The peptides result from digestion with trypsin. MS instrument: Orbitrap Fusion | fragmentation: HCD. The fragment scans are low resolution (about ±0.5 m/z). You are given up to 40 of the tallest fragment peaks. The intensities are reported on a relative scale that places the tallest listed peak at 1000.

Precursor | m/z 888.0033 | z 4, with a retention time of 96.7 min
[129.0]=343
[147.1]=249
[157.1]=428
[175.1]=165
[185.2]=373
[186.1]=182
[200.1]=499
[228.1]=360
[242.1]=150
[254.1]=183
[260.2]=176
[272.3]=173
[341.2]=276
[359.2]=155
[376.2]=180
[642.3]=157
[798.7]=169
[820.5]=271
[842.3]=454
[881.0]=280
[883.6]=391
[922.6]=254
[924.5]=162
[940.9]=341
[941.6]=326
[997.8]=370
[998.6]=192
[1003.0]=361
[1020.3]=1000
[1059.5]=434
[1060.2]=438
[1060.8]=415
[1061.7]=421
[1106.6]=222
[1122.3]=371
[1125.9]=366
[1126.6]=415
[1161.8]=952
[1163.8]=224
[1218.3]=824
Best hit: AISVGDKIVGVGQTGKPMVDVIGWRLDDVVALIK
Confidence: 90%
Modifications: none
Explained intensity: 30%
Bond coverage: 4 of 33
Neutral mass: 3547.984 Da
Residues the ladder does not order: A1-I2, S3-K16, P17-L32
Ion assignments:
[129.0]=343 y1-H2O
[147.1]=249 y1
[157.1]=428 a2
[175.1]=165 ?
[185.2]=373 b2
[186.1]=182 ?
[200.1]=499 ?
[228.1]=360 ?
[242.1]=150 y2-H2O
[254.1]=183 b3-H2O
[260.2]=176 y2
[272.3]=173 ?
[341.2]=276 ?
[359.2]=155 ?
[376.2]=180 ?
[642.3]=157 y6 or y17-H2O+++
[798.7]=169 ?
[820.5]=271 ?
[842.3]=454 ?
[881.0]=280 ?
[883.6]=391 ?
[922.6]=254 b10-H2O or y26+++
[924.5]=162 ?
[940.9]=341 ?
[941.6]=326 ?
[997.8]=370 ?
[998.6]=192 ?
[1003.0]=361 b29+++ or y28+++
[1020.3]=1000 y18++
[1059.5]=434 ?
[1060.2]=438 ?
[1060.8]=415 ?
[1061.7]=421 ?
[1106.6]=222 ?
[1122.3]=371 y32+++
[1125.9]=366 ?
[1126.6]=415 ?
[1161.8]=952 ?
[1163.8]=224 ?
[1218.3]=824 ?